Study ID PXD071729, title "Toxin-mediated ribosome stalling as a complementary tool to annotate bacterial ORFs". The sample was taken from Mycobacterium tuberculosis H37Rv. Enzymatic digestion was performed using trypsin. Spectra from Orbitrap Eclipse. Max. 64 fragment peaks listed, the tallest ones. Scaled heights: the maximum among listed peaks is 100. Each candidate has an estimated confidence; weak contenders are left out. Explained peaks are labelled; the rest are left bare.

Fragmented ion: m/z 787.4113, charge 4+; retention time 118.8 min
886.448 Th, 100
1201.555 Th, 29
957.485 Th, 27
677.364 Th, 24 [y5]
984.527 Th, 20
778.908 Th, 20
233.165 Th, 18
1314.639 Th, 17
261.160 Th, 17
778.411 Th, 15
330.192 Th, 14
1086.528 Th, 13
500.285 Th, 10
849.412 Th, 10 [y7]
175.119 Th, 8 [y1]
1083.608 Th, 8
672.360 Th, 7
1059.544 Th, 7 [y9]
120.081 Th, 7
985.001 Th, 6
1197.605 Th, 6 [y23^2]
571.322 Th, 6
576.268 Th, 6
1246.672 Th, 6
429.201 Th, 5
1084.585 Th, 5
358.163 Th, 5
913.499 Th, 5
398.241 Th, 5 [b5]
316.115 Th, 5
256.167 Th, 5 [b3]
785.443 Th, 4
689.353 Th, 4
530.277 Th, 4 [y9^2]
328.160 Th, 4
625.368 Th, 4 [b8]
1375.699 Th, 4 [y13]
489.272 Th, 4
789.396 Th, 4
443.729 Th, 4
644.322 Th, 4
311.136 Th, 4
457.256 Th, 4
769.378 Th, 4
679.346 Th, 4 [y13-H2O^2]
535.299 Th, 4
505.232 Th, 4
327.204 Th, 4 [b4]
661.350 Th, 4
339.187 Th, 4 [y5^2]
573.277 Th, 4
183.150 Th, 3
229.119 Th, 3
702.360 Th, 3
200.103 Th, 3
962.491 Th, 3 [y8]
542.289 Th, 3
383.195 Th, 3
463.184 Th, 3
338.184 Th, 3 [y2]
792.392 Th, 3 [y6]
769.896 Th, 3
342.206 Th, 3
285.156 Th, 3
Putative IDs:
- AALAAAGVQPETVGVVEAHGTGTPIGDPIEYR | probable
PTMs: none
Monoisotopic mass: 3145.6044 Da
Bond coverage: 13 of 31
Source protein: Probable multifunctional mycocerosic acid synthase membrane-associated Mas (mas, I6Y231)
Taxon: Mycobacterium tuberculosis
Neutral mass: 3145.616 Da
Order taken from the database: A1-L3, A6-V8, P10-H19, G20-T23, P28-E30
Probable second peptide in the scan: FLLDEAPSMAPLDR, 2+, precursor 787.90. Ions: b2 261.160, b4 489.272, y4 500.285, y5 571.322, b6 689.353, y6 702.360, y7 789.396, y8 886.448, y9 957.485, y10 1086.528, y11 1201.555, y12 1314.639